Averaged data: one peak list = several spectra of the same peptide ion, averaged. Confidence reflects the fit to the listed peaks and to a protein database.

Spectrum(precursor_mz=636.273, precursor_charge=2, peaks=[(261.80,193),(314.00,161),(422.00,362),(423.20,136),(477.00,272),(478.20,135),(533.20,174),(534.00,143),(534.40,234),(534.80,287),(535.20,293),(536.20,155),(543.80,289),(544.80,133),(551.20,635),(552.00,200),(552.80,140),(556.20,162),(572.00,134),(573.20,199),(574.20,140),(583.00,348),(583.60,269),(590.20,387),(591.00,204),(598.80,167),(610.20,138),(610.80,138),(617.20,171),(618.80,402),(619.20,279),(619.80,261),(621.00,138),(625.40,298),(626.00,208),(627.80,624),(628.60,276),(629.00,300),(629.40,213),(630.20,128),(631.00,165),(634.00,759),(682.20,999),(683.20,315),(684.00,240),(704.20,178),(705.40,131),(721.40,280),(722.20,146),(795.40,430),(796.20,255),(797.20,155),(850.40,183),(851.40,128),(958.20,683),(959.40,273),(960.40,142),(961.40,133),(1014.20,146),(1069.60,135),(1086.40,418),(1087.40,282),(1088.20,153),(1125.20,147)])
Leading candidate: GQQYIMEC[Carbamidomethyl]DK (prob. 99%)
Elemental formula: C52H82N14O19S2
Order not shown by the fragments: G1-Q2, C8-D9
Interpreted peaks: 422.00 is y3, 551.20 is y4, 682.20 is y5, 795.40 is y6, 958.20 is y7, 1086.40 is y8, 543.80 is y8++, 314.00 is b3, 477.00 is b4, 590.20 is b5, 721.40 is b6, 850.40 is b7, 1125.20 is b9, 533.20 is y4-H2O, 573.20 is b5-NH3, 704.20 is b6-NH3, 683.20 is y5 iso1, 851.40 is b7 iso1, 1087.40 is y8 iso1

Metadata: The sample originates from Danio rerio. Fragmentation by CID. Fragment masses are of low resolution, good to about 0.5 m/z.